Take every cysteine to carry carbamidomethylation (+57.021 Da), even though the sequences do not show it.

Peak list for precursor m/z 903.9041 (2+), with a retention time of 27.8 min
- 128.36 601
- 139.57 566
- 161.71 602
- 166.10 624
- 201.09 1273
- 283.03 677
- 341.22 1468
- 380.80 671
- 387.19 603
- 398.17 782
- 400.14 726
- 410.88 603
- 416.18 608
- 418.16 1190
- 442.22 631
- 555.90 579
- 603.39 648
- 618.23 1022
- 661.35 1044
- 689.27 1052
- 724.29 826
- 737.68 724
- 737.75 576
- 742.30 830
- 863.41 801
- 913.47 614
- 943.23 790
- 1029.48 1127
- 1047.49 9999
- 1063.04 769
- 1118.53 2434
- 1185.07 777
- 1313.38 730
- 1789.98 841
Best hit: AEAGSSDAAPSSDGSLDAAK
Confidence: 90%
Not ruled out: none in contention
PTMs: none
Elemental formula: C71H115N21O34
Monoisotopic mass: 1805.7915 Da
Error: +1.2 ppm
Intensity explained: 57%
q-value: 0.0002
From protein: General vesicular transport factor p115 (USO1, A0A671WUZ8)
Location: 839-858
Taxon: Sparus aurata
Observed mass: 1805.794 Da
Fragment assignments: b2 = 201.09; y4-NH3 = 387.19; b5-H2O = 398.17; b5 = 416.18; b7 = 618.23; y7 = 661.35; b8 = 689.27; b9-H2O = 742.30; y9 = 863.41; y11-H2O = 1029.48; y11 = 1047.49; y12 = 1118.53

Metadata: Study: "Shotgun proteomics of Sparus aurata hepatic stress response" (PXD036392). The material is from Sparus aurata. The protease used was trypsin. Data acquired on Q Exactive.